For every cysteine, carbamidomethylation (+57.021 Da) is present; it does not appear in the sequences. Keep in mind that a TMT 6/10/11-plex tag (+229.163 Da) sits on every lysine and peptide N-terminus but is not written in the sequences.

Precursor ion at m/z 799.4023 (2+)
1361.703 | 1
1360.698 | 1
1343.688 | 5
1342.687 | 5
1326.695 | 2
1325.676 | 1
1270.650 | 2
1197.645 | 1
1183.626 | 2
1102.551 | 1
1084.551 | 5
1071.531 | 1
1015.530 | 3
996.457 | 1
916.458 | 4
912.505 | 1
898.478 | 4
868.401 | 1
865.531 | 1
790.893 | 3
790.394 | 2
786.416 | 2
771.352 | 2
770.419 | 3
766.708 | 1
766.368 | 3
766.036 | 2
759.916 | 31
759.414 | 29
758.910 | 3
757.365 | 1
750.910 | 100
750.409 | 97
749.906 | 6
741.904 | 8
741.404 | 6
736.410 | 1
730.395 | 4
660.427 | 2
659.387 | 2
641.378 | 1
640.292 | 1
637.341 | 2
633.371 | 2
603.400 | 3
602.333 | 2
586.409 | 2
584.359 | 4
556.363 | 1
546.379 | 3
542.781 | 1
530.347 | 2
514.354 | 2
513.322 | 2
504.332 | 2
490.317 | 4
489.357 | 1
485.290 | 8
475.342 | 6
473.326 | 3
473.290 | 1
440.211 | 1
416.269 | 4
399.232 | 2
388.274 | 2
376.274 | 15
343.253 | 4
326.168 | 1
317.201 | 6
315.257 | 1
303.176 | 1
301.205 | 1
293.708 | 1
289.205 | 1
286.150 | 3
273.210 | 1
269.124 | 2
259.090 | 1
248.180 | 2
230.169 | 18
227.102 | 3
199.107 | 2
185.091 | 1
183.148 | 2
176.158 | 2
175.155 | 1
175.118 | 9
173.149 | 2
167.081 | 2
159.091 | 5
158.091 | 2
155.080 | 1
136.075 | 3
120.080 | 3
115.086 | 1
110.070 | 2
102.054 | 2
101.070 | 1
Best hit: SVS[Phospho]VGEQWLQR
Match probability: 0.99
Monoisotopic mass: 1596.7864 Da | Mass error: +2.3 ppm | Share of listed intensity explained: 59% | Species: Danio rerio | Residues the ladder does not order: G5-E6, W8-L9
Annotation: 101.070 immonium Q | 102.054 immonium E | 158.091 y1-NH3+ | 159.091 immonium W | 175.118 y1+ | 230.169 cleaved tag | 286.150 y2-NH3+ | 289.205 a1+ | 303.176 y2+ | 317.201 b1+ | 388.274 a2+ | 399.232 y3-NH3+ | 416.269 b2+ | 485.290 b3-H3PO4+ | 542.781 y9-H3PO4++ | 584.359 b4-H3PO4+ | 602.333 y4+ | 641.378 b5-H3PO4+ | 730.395 y5+ | 750.409 precursor-H3PO4++ | 750.910 precursor-H3PO4++ 13C | 770.419 b6-H3PO4+ | 790.394 precursor-H2O++ | 790.893 precursor-NH3++ | 868.401 b6+ | 898.478 b7-H3PO4+ | 916.458 y7+ | 996.457 b7+ | 1015.530 y8+ | 1084.551 b8-H3PO4+ | 1183.626 y10-H3PO4+ | 1197.645 b9-H3PO4+

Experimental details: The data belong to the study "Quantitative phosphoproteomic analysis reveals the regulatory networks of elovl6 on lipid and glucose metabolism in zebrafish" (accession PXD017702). organism=Danio rerio. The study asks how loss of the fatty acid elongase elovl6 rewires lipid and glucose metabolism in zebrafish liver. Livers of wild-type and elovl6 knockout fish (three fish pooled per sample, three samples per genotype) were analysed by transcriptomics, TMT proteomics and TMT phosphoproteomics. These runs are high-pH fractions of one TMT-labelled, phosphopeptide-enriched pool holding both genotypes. Experimental condition: material: liver; extract: IMAC phosphopeptide enrichment; tmt mix: wild type and elovl6 knockout livers. Protease: trypsin. Run on Q Exactive Plus, fragmented with HCD.